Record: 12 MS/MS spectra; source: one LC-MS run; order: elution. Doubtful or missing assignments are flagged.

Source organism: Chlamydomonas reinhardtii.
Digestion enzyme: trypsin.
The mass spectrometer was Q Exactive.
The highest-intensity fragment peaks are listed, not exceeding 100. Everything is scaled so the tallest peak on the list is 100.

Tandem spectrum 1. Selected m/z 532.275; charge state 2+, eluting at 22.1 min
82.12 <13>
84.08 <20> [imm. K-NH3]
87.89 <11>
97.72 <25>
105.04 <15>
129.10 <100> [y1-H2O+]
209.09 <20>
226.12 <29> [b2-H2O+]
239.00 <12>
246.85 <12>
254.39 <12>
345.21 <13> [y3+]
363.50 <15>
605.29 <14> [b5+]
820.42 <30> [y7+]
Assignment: DKPTYNPTK
P(correct): 85%
Alternatives: another sequence or form (confidence 15%)

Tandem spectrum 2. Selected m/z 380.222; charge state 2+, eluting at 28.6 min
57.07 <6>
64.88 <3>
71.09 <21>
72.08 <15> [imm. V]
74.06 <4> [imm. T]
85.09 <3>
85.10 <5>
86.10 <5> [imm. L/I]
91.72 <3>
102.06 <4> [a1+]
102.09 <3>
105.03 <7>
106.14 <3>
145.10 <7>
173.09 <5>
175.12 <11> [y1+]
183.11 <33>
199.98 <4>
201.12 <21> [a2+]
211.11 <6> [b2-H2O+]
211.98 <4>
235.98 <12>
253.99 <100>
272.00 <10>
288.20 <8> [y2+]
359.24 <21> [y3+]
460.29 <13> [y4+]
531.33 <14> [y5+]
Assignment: EVATAIR
P(correct): 90%

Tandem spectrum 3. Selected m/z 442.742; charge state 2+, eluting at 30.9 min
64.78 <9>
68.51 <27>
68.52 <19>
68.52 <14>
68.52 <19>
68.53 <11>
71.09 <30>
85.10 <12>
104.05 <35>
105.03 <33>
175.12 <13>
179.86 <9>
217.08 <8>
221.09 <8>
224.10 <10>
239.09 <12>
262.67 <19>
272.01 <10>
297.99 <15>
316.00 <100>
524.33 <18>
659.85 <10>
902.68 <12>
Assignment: unknown

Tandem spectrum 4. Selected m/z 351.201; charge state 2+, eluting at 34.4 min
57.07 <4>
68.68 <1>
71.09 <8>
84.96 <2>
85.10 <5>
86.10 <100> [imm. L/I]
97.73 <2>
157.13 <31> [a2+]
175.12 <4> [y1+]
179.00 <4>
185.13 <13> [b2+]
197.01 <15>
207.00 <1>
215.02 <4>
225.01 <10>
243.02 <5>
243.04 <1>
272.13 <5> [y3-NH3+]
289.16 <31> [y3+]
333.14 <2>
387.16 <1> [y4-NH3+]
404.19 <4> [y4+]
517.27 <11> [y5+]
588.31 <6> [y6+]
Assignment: LALDGGR
P(correct): 95%

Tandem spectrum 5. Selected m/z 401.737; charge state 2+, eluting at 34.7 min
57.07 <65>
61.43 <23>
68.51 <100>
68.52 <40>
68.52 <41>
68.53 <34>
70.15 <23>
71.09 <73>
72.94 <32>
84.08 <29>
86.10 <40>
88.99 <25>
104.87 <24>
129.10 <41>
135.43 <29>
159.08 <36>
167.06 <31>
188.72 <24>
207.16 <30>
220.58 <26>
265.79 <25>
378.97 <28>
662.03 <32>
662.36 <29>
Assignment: none found

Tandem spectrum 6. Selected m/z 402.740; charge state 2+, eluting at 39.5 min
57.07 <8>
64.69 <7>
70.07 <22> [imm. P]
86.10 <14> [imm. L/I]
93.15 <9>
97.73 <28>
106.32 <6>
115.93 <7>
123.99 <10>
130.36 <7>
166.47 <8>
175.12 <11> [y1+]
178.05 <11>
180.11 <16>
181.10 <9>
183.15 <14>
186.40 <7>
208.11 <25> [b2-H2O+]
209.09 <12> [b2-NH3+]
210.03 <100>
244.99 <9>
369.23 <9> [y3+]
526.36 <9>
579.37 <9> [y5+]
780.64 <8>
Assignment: QPPLPPR
P(correct): 45%
Alternatives: another sequence or form (confidence 55%)

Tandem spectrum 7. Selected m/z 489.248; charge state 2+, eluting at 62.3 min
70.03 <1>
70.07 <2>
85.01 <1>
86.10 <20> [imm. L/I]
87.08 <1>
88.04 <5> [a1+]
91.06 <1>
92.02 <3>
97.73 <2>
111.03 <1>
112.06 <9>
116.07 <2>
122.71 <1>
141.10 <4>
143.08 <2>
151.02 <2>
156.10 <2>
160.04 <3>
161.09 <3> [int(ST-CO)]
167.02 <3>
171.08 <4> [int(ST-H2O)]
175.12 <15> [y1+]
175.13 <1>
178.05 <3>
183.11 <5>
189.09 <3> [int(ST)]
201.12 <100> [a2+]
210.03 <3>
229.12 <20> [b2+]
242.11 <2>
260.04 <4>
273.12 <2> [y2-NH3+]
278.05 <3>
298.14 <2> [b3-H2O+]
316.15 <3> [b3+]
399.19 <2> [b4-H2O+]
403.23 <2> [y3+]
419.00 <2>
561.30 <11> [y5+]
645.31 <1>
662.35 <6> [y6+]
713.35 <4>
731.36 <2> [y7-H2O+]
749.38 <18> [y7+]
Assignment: DLSTASLDR
P(correct): 80%
Alternatives: another sequence or form (confidence 20%)

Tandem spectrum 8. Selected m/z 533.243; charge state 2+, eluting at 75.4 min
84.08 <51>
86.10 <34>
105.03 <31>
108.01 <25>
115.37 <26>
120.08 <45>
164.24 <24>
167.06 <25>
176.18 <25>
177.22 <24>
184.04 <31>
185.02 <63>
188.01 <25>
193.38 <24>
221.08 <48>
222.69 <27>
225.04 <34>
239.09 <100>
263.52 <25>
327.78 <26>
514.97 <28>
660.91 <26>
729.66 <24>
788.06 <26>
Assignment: none found

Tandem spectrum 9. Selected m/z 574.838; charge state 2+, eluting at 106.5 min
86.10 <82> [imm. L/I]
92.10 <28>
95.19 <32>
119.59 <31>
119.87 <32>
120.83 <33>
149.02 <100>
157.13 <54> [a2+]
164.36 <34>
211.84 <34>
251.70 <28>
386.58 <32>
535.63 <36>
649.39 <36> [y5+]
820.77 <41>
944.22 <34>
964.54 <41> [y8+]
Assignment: LADSLYLVVR
P(correct): 60%
Alternatives: another sequence or form (confidence 40%)

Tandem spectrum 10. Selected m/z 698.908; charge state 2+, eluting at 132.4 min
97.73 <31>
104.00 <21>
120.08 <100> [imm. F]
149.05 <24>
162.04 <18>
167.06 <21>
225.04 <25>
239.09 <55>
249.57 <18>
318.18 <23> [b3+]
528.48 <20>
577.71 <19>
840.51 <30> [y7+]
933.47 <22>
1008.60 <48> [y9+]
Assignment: GLFAPAPVIVWAR
P(correct): 90%

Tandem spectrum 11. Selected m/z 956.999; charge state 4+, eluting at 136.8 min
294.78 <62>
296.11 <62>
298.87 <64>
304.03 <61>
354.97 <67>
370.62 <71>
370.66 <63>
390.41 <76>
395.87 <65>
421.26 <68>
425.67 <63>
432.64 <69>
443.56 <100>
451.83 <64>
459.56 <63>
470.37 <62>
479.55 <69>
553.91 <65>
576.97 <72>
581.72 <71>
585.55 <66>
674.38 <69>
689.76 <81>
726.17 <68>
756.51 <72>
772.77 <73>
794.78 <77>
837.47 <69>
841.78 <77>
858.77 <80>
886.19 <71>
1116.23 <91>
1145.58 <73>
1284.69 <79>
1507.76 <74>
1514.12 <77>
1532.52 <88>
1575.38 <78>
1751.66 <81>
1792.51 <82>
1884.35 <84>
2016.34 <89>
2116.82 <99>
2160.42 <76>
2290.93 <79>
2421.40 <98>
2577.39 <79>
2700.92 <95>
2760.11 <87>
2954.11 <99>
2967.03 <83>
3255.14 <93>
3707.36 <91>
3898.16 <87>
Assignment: no peptide assigned

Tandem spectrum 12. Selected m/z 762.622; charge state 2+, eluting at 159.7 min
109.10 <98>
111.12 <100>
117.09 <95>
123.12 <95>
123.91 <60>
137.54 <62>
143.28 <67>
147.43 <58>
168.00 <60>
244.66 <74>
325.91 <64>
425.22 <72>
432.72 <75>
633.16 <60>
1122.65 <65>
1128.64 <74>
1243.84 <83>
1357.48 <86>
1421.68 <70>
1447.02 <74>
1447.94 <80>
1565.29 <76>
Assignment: unidentified